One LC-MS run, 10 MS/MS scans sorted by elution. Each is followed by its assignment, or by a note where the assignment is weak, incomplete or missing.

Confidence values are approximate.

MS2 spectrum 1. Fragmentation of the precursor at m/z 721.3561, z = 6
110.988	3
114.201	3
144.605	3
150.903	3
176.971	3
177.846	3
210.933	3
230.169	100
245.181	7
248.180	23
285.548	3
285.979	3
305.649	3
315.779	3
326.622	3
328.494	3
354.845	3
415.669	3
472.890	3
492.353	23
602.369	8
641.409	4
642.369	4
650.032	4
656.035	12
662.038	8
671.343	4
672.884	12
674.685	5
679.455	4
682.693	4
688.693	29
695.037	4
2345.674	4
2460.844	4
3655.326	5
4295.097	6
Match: unassigned

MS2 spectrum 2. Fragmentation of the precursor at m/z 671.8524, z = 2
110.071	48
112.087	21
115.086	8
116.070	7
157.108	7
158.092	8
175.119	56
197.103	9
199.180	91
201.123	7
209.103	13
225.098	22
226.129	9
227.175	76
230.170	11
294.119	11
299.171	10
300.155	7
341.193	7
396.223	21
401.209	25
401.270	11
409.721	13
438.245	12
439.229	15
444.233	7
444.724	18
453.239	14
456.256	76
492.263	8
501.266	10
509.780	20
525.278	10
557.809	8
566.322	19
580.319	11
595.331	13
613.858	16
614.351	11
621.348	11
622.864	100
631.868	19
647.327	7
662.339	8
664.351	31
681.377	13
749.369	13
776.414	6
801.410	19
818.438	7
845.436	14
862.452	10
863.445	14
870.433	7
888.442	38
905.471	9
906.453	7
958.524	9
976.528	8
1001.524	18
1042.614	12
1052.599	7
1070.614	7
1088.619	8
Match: unassigned

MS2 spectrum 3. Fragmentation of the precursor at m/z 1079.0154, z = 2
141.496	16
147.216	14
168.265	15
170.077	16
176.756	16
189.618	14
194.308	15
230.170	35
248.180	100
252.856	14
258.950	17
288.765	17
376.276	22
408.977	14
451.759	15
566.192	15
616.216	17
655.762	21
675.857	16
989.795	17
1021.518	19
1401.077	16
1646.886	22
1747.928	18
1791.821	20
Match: [Acetyl]-DS[Phospho]LGAVS[Phospho]TRLGFDLFK[TMT6plex] (long shot, 35%); else [Acetyl]-DS[Phospho]LGAVST[Phospho]RLGFDLFK[TMT6plex] (long shot, 20%)
The site of the modification is ambiguous.
Assigned peaks (top candidate): 230.170 -> cleaved tag; 376.276 -> y1; 566.192 -> b5

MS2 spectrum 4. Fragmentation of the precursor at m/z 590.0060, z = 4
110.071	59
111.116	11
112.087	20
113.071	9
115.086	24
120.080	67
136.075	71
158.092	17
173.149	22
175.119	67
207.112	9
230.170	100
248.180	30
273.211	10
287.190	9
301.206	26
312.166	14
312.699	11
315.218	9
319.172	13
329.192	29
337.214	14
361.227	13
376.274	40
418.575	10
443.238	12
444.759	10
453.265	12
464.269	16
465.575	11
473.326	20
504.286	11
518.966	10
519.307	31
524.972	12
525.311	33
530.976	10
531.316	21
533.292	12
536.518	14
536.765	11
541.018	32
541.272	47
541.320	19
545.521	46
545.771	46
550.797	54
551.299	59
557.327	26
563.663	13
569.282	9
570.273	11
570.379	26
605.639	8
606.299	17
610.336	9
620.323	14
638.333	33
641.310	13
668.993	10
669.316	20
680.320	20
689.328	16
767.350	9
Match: [TMT6plex]-AYSSFGGGRGS[Phospho]RGS[Phospho]AGGHGSR (likely, 70%)
Assigned peaks: 230.170 -> cleaved tag; 136.075 -> immonium Y; 175.119 -> y1; 120.080 -> immonium F; 551.299 -> b3; 110.071 -> immonium H; 638.333 -> b4; 301.206 -> b1; 112.087 -> immonium R-NH3; 158.092 -> y1-NH3; 464.269 -> b2; 620.323 -> b4-H2O; 319.172 -> y3; 641.310 -> y7; 533.292 -> b3-H2O; 570.273 -> y6; 273.211 -> a1; 610.336 -> a4; 767.350 -> y9-H3PO4

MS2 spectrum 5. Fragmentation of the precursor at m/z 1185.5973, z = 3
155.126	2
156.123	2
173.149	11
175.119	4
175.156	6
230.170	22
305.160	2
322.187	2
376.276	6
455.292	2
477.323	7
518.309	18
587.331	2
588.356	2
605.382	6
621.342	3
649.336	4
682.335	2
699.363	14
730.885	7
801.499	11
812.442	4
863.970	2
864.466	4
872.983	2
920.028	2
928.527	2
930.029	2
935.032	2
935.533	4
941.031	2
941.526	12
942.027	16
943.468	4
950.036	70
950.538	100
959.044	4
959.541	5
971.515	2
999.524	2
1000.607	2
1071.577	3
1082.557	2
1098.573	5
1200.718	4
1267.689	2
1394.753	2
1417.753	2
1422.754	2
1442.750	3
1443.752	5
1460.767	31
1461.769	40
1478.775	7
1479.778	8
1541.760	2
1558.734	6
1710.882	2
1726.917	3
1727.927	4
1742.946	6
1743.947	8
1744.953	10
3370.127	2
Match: unknown

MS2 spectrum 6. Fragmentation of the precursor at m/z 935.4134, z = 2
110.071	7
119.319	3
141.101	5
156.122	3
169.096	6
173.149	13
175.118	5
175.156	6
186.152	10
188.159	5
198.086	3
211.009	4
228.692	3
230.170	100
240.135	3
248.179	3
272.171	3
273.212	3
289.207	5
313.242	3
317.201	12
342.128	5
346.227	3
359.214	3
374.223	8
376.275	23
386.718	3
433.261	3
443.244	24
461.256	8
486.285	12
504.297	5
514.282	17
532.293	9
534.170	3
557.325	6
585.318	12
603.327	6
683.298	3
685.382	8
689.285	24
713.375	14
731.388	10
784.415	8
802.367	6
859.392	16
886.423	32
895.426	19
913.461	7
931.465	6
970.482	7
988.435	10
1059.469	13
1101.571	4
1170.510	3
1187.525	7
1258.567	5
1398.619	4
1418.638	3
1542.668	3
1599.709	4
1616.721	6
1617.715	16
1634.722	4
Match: [TMT6plex]-SS[Phospho]GAAPTY[Phospho]FRPNGR (toss-up, 40%); else [TMT6plex]-SS[Phospho]GAAPT[Phospho]YFRPNGR (long shot, 10%); else [TMT6plex]-S[Phospho]SGAAPTY[Phospho]FRPNGR (long shot, 10%)
The site of the modification is ambiguous.
Assigned peaks (top candidate): 230.170 -> cleaved tag; 886.423 -> p-H3PO4++; 443.244 -> y4; 514.282 -> b4-H3PO4; 317.201 -> b1; 585.318 -> b5-H3PO4; 1187.525 -> y9; 289.207 -> a1; 175.118 -> y1; 1258.567 -> y10; 1170.510 -> y9-NH3; 240.135 -> int AAP; 683.298 -> b5

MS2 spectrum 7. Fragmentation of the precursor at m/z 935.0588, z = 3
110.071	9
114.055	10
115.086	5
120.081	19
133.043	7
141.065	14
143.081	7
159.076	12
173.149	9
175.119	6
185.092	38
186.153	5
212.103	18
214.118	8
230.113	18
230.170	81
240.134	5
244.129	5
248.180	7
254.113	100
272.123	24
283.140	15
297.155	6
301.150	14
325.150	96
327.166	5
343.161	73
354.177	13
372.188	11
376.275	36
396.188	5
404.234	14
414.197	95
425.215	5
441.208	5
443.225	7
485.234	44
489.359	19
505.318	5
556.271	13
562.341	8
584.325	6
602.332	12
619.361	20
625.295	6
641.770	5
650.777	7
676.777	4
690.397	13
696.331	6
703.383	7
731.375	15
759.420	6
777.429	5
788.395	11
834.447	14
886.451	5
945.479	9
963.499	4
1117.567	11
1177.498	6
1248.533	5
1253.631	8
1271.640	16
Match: no reliable match

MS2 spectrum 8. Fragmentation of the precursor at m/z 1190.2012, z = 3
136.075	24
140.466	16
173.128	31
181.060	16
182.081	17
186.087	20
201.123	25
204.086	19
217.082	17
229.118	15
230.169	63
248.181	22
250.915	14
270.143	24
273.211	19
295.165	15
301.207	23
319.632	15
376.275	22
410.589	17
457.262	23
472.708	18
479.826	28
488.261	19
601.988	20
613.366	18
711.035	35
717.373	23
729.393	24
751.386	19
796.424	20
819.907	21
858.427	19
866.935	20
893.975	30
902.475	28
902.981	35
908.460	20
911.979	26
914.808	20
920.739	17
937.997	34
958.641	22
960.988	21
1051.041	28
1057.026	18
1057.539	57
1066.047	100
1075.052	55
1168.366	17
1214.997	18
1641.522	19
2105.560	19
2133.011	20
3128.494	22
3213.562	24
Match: not identified

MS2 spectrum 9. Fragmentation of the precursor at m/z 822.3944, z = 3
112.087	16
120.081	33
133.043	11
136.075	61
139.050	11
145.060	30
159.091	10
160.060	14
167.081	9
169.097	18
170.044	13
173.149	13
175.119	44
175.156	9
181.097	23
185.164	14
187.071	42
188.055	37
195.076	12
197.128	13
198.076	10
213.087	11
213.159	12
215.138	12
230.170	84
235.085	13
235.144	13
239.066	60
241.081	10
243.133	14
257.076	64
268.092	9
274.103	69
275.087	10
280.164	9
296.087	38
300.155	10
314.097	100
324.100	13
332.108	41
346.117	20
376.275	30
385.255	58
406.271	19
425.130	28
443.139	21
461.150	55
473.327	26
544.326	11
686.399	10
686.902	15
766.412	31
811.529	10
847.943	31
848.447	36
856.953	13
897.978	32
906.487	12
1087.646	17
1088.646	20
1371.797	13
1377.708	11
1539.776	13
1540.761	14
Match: unidentified

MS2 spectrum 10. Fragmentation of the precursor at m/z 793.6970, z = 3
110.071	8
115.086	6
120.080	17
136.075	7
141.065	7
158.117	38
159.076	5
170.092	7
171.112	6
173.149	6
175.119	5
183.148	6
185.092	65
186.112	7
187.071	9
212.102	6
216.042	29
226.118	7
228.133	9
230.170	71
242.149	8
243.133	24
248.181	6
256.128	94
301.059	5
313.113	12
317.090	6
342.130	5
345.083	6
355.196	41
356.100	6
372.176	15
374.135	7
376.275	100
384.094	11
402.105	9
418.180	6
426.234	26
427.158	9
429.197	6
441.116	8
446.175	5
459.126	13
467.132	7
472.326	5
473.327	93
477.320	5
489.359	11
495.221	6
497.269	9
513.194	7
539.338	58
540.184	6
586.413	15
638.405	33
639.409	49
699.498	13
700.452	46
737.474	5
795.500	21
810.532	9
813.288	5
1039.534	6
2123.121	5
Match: none found

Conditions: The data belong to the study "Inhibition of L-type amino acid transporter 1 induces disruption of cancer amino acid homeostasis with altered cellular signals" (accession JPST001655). Taxon: Homo sapiens. Sample details: material: biliary tract cancer cells; strain: KKU-100; time: 15 min; extract: Fe(III)-IMAC phosphopeptide enrichment. Digestion enzyme: trypsin. Which instrument? Q Exactive.